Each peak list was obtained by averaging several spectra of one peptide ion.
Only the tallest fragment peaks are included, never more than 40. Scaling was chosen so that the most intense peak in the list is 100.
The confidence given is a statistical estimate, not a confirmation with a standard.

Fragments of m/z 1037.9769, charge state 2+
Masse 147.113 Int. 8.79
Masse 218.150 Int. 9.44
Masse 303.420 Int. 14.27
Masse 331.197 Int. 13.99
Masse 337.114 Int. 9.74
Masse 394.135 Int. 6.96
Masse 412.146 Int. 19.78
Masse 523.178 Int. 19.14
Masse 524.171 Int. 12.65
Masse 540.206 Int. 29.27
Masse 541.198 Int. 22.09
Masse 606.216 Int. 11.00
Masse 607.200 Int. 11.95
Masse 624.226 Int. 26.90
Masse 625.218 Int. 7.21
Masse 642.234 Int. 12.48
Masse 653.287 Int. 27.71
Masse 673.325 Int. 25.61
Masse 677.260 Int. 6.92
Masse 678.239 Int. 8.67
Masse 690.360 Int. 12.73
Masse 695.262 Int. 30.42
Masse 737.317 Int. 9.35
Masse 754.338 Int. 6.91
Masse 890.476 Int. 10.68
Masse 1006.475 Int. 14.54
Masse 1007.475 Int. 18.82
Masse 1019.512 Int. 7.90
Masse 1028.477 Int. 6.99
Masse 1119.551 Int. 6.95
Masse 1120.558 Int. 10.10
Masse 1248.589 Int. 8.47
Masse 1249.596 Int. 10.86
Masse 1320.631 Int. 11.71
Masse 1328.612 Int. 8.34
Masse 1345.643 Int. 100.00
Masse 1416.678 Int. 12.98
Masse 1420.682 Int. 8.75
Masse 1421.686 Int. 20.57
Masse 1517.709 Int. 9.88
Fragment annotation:
1006.475  y9+
331.197  y3+
1249.596  y11+ iso1
147.113  y1+
1420.682  y13+
1248.589  y11+
1119.551  y10+
Sequences that fit:
1. Q(pyro)SENNVTAEIGYGHNFPSK: high
PTMs: cyclisation to pyroglutamate on Q1
Calculated mass: 2073.9392 Da
Share of listed intensity explained: 11%
Backbone bonds with an ion: 6 of 18

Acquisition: Sample organism: Escherichia coli. Method used for fragmentation: HCD.